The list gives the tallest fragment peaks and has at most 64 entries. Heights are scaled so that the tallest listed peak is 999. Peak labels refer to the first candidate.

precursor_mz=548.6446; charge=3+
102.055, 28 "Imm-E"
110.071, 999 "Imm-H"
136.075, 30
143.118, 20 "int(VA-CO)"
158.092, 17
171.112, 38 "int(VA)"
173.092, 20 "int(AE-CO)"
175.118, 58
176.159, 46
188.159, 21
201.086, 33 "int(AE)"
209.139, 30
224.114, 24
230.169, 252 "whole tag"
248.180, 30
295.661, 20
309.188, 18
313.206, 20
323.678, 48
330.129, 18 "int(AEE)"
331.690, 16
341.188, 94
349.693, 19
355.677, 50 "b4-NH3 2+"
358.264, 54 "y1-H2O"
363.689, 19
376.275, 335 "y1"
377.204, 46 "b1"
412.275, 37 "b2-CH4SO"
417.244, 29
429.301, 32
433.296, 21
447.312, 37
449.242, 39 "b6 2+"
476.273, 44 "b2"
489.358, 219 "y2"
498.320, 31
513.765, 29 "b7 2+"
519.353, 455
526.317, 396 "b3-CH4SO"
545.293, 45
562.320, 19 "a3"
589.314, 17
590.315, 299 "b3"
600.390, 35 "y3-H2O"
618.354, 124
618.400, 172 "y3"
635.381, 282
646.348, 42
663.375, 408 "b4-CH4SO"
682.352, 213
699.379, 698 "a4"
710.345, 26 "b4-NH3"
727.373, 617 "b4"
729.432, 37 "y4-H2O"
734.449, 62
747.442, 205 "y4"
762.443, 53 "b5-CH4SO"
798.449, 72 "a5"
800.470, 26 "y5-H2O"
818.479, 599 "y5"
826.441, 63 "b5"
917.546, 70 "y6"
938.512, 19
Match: (+229.16)-M(+15.99)VNHVAEELK(+229.16) (confidence 99%)
Elemental formula: C66[13C]8H124N16[15N]2O21S
Monoisotopic mass: 1642.9118 Da
Error: +0.1 ppm
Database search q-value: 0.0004
Source protein: Peptidase M20 dimerisation domain-containing protein (NEMVEDRAFT_v1g183701, A7RZC0)
Protein positions: 46-55
Neutral mass: 1642.912 Da
Order taken from the database: none

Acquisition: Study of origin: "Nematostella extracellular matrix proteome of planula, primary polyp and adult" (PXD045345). Organism: Nematostella vectensis. The sample: material: decellularized mesoglea (extracellular matrix). Digestion protease: trypsin. The instrument used was Q Exactive.